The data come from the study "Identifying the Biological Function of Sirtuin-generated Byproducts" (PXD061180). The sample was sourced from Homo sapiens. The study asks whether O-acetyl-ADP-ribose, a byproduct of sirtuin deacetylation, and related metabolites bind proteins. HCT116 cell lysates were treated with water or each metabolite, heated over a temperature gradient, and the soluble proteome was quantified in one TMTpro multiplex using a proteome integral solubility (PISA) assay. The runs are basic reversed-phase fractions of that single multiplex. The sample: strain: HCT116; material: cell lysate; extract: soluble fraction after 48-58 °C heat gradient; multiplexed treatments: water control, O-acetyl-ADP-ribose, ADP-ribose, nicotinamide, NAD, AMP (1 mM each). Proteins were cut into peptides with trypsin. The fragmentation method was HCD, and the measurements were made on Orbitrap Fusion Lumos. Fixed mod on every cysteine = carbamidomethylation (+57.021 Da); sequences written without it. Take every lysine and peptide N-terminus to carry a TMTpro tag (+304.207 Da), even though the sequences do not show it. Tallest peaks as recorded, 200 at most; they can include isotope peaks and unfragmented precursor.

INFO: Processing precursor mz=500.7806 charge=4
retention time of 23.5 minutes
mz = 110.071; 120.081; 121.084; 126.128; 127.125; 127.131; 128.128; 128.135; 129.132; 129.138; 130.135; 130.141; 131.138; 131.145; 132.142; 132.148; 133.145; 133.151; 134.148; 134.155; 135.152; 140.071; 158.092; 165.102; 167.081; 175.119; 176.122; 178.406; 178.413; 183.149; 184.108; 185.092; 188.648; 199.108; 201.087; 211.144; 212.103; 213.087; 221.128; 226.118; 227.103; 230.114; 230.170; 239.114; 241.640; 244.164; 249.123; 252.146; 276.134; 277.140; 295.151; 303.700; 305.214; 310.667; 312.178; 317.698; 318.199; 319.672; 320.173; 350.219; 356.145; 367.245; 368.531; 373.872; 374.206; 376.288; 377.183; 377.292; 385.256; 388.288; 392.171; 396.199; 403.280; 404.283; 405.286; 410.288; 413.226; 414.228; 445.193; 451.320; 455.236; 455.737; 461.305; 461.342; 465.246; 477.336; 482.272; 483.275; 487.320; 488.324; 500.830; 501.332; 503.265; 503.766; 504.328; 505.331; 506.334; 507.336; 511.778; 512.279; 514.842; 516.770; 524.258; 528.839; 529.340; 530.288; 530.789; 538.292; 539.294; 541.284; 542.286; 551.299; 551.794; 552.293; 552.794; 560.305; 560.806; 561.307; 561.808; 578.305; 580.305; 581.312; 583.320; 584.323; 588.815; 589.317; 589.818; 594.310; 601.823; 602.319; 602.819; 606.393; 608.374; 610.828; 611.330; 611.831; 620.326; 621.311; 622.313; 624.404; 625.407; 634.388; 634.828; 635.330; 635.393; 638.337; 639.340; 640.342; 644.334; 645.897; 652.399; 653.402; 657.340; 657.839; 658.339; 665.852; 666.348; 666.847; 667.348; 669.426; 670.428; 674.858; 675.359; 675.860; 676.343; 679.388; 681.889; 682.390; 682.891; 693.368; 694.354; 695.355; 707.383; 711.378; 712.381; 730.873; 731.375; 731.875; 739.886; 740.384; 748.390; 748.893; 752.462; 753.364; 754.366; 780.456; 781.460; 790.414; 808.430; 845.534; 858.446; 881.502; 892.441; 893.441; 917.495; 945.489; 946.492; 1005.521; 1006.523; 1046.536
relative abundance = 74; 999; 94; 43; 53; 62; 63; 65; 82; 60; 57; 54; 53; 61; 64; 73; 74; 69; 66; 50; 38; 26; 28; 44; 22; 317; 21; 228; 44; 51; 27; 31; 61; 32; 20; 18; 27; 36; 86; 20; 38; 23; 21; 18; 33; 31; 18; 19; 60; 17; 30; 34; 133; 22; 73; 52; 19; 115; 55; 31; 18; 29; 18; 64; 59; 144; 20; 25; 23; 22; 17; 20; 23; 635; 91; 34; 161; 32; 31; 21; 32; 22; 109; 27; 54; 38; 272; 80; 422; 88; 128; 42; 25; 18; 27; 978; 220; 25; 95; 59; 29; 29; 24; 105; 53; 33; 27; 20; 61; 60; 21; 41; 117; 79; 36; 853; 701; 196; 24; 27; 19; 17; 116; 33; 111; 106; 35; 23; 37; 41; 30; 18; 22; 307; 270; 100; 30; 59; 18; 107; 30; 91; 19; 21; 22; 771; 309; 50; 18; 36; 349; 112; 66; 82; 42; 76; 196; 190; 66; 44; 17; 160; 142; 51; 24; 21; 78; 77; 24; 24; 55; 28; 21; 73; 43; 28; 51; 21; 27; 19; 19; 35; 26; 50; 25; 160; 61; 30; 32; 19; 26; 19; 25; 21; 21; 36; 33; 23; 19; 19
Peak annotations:
imm F 120.081
b2 505.331
y9++ 560.305
y5 638.337
y9++ iso1 560.806
b1 404.283
b2-H2O 487.320
b3 652.399
y1 175.119
y5 iso1 639.340
y10++ 610.828
int(PLRD) 482.272
y10++ iso1 611.330
b2 iso1 506.334
y9++ iso2 561.307
y11-NH3++ 666.348
y11-NH3++ iso1 666.847
y3 413.226
y11++ 674.858
b4 780.456
a1 376.288
y11++ iso1 675.359
cleaved tag 305.214
y9-NH3++ 551.794
y5++ 319.672
b3 iso1 653.402
a3 624.404
y10++ iso2 611.831
y8++ 511.778
imm F iso1 121.084
b1 iso1 405.286
b3-H2O 634.388
b2-H2O iso1 488.324
int(TF-CO) 221.128
tag reporter 129.132
int(PLRD) iso1 483.275
y9-NH3++ iso1 552.293
b9++ 681.889
b9++ iso1 682.390
y11-H2O++ 665.852
tag reporter 133.145
imm H 110.071
tag reporter 132.148
y2 312.178
tag reporter 133.151
y11-NH3++ iso2 667.348
tag reporter 134.148
tag reporter 128.135
tag reporter 132.142
y9+++ 373.872
tag reporter 128.128
tag reporter 127.131
tag reporter 131.145
b4 iso1 781.460
tag reporter 129.138
y4 541.284
int(FQ) 276.134
y8++ iso1 512.279
y9+++ iso1 374.206
y5-NH3 621.311
tag reporter 130.135
y5++ iso1 320.173
tag reporter 130.141
tag reporter 127.125
tag reporter 131.138
int(PL-CO) 183.149
y11++ iso2 675.860
tag reporter 134.155
y6 753.364
y5 iso2 640.342
tag reporter 126.128
y9-H2O++ 551.299
y10-NH3++ 602.319
a2 477.336
tag reporter 135.152
y10-H2O++ 601.823
int(DP) 213.087
y9-NH3++ iso2 552.794
y7++ 455.236
y3 iso1 414.228
int(TP) 199.108
int(DP-CO) 185.092
y2-NH3 295.151
a3 iso1 625.407
y10-NH3++ iso1 602.819
y5-H2O 620.326
int(PLR) 367.245
y1-NH3 158.092
int(QT-H2O) 212.103
a4 752.462
a1 iso1 377.292
y7-NH3 892.441
y6 iso1 754.366
y8-NH3++ 503.265
b2 iso2 507.336
y9++ iso3 561.808
b9++ iso2 682.891
y4-NH3 524.258
y8-NH3 1005.521
int(QT) 230.114
y7++ iso1 455.737
b3-H2O iso1 635.393
y5-H2O++ 310.667
y1 iso1 176.122
y4 iso1 542.286
int(PLRDPQ) 707.383
y7-NH3 iso1 893.441
y6++ 377.183
y3-NH3 396.199
int(PQ) 226.118
b5 881.502
y12++ 748.390
y8-NH3 iso1 1006.523
y8-NH3++ iso1 503.766
int(TF) 249.123
int(TH) 239.114
y5-NH3 iso1 622.313
int(PL) 211.144
int(FQ) iso1 277.140
Match: VTFQTPLRDPQTHR
Est. probability: 99%
Chemical formula: C82[13C]7H143N25[15N]2O25
Monoisotopic mass: 1999.0924 Da
Backbone bonds with an ion: 13 of 13
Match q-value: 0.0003
Neutral mass: 1999.093 Da
Order taken from the database: none